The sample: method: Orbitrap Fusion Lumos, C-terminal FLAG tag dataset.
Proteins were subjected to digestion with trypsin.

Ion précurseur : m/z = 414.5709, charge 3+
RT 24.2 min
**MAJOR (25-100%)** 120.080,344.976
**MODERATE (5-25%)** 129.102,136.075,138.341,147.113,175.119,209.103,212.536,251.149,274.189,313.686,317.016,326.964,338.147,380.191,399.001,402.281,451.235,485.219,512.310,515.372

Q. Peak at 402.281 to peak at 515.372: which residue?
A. Observed 113.091, residue mass 113.084, matched to leucine or isoleucine (L/I).

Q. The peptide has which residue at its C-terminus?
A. Lysine, written K.

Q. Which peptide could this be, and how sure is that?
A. FAHEIELVRK (very high, 99%)

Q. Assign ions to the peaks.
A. Imm-F 120.08; y1-H2O 129.10; y1 147.11; int. AHE 338.15; y3 402.28; int. AHEI 451.24; b4 485.22; y8++ 512.31; y4 515.37

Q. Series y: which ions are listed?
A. y1, y3, y4 and y8.

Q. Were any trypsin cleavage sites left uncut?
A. The enzyme failed to cut after R9, giving a count of 1.

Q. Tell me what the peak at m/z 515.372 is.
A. Ion: y4. m/z: 515.372. Corresponds to the last 4 residues (LVRK), charge 1+.

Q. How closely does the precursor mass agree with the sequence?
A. The mass error is -1.6 ppm, as the calculated m/z is 414.5715.